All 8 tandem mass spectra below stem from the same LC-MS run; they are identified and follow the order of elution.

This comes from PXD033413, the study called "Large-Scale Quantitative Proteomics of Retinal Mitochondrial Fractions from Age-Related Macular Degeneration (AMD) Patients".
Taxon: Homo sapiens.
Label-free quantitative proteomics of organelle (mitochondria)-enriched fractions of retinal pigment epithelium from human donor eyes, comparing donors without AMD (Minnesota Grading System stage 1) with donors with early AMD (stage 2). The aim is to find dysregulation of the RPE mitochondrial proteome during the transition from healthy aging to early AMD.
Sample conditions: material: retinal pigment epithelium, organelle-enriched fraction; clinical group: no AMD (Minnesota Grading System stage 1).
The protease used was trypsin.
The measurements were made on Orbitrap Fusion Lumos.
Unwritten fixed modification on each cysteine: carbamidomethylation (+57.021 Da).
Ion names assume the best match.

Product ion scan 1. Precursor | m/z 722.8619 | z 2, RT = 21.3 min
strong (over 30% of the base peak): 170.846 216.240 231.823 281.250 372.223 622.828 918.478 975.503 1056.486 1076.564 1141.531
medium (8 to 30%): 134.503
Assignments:
372.223	y3 +PQK
918.478	y8
975.503	y9 +G
1076.564	y10 +T
622.828	y12²⁺ +PA
1056.486	b11-NH3
Sequence: EAPATGPSPQHPQK
Estimated probability: 90%

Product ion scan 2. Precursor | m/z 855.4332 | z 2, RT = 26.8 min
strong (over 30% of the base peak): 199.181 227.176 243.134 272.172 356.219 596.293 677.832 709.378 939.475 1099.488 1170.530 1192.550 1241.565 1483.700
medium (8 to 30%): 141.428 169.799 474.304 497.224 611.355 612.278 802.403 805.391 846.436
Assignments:
802.403	y8
939.475	y9 +H
1099.488	y10 +C
1170.530	y11 +A
1241.565	y12 +A
677.832	y13²⁺ +I
1483.700	y14 +E
227.176	b2 +II
356.219	b3 +E
612.278	y12-H2O²⁺
199.181	a2
846.436	prec-H2O²⁺
243.134	int IE
Sequence: IIEIAACHSTHTSAAK
Estimated probability: 90%

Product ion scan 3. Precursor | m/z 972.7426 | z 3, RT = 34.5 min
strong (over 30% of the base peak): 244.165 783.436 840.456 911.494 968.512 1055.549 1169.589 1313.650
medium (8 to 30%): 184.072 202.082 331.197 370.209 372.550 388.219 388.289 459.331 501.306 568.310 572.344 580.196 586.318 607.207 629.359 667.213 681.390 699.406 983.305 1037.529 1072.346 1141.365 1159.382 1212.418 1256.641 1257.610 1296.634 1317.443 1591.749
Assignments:
244.165	y2 +PK
331.197	y3 +S
388.219	y4 +G
501.306	y5 +L
572.344	y6 +A
629.359	y7 +G
783.436	y9 +PG
840.456	y10 +G
911.494	y11 +A
968.512	y12 +G
1055.549	y13 +S
1169.589	y14 +N
1256.641	y15 +S
1313.650	y16 +G
667.213	b6
1072.346	b10
1159.382	b11 +S
1317.443	b13 +AS
370.209	y4-H2O
1037.529	y13-H2O
1296.634	y16-NH3
983.305	b9-H2O
1141.365	b11-H2O
1212.418	b12-H2O
184.072	int SN-H2O
202.082	int SN
Sequence: YGSDDECSSASASSAGAGSNSGAGPGGALGSPK
Estimated probability: 99%

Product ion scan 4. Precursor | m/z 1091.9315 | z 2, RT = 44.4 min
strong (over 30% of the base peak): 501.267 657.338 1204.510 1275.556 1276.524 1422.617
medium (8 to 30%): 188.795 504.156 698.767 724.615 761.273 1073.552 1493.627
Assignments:
657.338	y5
1204.510	y10
1275.556	y11 +A
1422.617	y12 +F
1493.627	y13 +A
504.156	b5
761.273	b8 +DAA
Sequence: DGSDEDAAFAGCSQDPEFHK
Estimated probability: 90%

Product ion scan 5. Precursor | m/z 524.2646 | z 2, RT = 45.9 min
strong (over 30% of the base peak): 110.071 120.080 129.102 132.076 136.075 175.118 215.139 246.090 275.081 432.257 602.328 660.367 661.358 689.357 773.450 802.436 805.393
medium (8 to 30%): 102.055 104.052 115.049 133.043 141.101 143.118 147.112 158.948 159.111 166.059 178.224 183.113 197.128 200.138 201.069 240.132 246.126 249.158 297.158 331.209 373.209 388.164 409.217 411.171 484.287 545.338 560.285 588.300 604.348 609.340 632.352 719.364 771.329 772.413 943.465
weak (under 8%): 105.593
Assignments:
175.118	y1 +R
331.209	y3 +GV
432.257	y4 +T
545.338	y5 +I
660.367	y6 +D
773.450	y7 +I
275.081	b2 +NC
388.164	b3 +I
133.043	imm(C(cam))
Sequence: NCIDITGVR
Estimated probability: 99%

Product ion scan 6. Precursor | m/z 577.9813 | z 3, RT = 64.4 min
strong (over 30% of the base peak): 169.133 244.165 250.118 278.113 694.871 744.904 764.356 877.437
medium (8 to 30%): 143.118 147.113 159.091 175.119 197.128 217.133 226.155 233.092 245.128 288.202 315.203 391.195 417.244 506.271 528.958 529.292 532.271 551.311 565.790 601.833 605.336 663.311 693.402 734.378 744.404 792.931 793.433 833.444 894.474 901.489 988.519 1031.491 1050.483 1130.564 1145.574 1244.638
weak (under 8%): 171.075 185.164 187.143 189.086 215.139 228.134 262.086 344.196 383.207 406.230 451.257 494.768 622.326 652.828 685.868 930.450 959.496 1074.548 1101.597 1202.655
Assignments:
147.113	y1 +K
244.165	y2 +P
315.203	y3 +A
693.402	y7
901.489	y9 +HA
451.257	y9²⁺
988.519	y10 +S
494.768	y10²⁺
1101.597	y11 +I
551.311	y11²⁺
1202.655	y12 +T
601.833	y12²⁺
694.871	y13²⁺ +W
792.931	y15²⁺ +PV
528.958	y15³⁺
245.128	b2 +FP
344.196	b3 +V
744.404	b6 +WTI
652.828	b12²⁺
226.155	y2-H2O
685.868	y13-H2O²⁺
217.133	a2
383.207	int PVW
159.091	imm(W)
529.292	y15³⁺ isotope
793.433	y15²⁺ isotope
Sequence: FPVWTISHAGHALAPK
Estimated probability: 99%

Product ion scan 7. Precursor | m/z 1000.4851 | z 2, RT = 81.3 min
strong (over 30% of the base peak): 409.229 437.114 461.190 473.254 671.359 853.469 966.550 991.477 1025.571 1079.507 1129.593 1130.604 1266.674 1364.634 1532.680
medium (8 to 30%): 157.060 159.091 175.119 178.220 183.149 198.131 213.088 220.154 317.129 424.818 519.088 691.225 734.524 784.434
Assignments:
175.119	y1 +R
409.229	y3 +PH
853.469	y7
966.550	y8 +L
1266.674	y10 +HY
991.477	prec-H2O²⁺
Sequence: EPQDTYHYLPFSLPHR
Estimated probability: 90%

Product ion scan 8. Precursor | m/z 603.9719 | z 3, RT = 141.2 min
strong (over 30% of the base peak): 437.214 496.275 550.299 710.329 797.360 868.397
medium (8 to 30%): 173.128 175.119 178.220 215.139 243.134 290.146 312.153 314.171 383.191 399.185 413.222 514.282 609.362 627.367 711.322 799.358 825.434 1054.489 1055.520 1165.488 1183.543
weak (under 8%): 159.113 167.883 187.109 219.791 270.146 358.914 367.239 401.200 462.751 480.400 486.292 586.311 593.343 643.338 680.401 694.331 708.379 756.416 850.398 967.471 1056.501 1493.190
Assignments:
175.119	y1 +R
290.146	y2 +D
437.214	y3 +F
550.299	y4 +L
710.329	y5 +C
797.360	y6 +S
399.185	y6²⁺
868.397	y7 +A
967.471	y8 +V
1054.489	y9 +S
1183.543	y10 +E
243.134	b2 +IE
314.171	b3 +A
514.282	b5 +LS
627.367	b6 +I
756.416	b7 +E
850.398	y7-H2O
496.275	b5-H2O
609.362	b6-H2O
825.434	b8-H2O
215.139	a2
486.292	a5
159.113	int SV-CO
187.109	int SV
401.200	int EALS
Sequence: IEALSIESVASCLFDR
Estimated probability: 98%